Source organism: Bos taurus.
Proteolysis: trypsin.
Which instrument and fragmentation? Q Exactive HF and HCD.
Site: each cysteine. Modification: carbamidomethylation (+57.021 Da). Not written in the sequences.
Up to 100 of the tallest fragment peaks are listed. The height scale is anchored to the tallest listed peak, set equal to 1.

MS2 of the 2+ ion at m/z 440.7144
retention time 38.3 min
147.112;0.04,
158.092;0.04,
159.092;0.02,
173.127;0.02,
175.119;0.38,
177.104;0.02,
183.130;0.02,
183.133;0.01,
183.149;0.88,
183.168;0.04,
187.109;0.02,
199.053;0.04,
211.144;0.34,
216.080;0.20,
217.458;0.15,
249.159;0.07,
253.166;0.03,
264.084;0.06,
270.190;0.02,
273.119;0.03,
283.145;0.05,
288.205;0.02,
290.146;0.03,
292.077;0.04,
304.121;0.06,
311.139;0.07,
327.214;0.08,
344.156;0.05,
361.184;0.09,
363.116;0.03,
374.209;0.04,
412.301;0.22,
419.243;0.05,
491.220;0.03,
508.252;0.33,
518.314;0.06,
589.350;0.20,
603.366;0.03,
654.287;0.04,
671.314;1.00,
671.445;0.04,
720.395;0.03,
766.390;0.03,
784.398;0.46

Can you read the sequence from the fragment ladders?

Precursor at m/z 440.7144 and 2+, hence neutral mass 879.414 Da.

y series, read from the C-terminus, starting from water plus a proton (19.018):
y1 175.119: +156.101 = R
y2 288.205: +113.086 = L/I
y3 419.243: +131.038 = M
y4 518.314: +99.071 = V
y5 589.350: +71.036 = A
y6 720.395: +131.045 = M
Remainder from the last y ion to MH+: 160.03 = C(+57.02)

b series, N-terminal residue first, counted from a proton (1.007):
b2 292.077: +291.070 = a gap consistent with C(+57.02) + M
b3 363.116: +71.039 = A

Match = CMAVMLR, mass (calc.) = 879.413 Da. The ladders do not distinguish L from I.

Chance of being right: 99%
Ion assignments: {"y1-NH3": 158.092, "y1": 175.119, "a2": 264.084, "y2": 288.205, "b2": 292.077, "b3": 363.116, "y3": 419.243, "y4": 518.314, "y5": 589.350, "y6": 720.395}